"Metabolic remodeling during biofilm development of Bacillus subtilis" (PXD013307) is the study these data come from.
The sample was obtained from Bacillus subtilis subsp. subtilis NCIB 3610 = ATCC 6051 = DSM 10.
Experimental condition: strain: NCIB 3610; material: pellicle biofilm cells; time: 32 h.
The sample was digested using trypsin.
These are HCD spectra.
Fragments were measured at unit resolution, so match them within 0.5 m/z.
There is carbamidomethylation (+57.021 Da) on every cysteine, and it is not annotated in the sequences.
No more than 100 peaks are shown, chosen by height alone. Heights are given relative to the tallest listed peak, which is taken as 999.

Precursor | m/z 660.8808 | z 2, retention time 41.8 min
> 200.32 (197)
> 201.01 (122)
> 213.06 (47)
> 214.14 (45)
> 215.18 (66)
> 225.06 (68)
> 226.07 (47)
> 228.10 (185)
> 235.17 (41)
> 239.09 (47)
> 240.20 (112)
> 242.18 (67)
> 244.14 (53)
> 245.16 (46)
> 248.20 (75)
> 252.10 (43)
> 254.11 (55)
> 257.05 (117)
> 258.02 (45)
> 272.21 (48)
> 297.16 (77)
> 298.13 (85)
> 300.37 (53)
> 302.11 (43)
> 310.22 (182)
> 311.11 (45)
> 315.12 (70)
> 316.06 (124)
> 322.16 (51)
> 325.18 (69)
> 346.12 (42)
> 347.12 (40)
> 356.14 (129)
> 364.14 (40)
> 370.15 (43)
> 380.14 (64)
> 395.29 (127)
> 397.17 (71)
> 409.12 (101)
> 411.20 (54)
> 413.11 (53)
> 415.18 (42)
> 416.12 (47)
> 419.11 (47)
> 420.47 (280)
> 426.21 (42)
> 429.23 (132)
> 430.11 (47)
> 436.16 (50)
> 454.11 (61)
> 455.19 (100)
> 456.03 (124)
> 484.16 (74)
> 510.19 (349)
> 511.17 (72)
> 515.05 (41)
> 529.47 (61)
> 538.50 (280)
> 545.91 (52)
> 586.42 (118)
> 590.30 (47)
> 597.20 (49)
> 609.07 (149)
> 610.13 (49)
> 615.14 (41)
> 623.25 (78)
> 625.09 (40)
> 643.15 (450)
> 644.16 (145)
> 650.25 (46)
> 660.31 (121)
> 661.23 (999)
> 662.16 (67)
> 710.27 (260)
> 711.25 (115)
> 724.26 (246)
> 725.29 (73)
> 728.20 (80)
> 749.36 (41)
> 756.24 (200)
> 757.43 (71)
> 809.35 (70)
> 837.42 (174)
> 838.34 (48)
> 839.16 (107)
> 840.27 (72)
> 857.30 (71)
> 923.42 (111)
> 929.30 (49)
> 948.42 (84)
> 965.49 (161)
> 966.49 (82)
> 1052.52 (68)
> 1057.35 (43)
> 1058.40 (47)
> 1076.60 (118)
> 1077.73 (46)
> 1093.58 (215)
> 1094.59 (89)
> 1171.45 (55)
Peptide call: NIQQITLTVYK
Match confidence: near certain, 99%
Close rivals: none close
Molecular formula: C60H101N15O18 | Theoretical neutral mass: 1319.7449 Da | Intensity explained: 23% | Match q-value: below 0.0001 | From protein: Copper transport protein CutJ (cutJ, C0SP95) | Position in protein: 474-484 | Observed mass: 1319.747 Da
Identified fragments: 510.19 (y4) | 724.26 (y6) | 1093.58 (y9) | 228.10 (b2) | 310.22 (y2) | 837.42 (y7) | 965.49 (y8) | 356.14 (b3) | 409.12 (y3) | 1094.59 (y9 13C) | 966.49 (y8 13C) | 623.25 (y5) | 484.16 (b4) | 725.29 (y6 13C) | 511.17 (y4 13C) | 597.20 (b5) | 838.34 (y7 13C)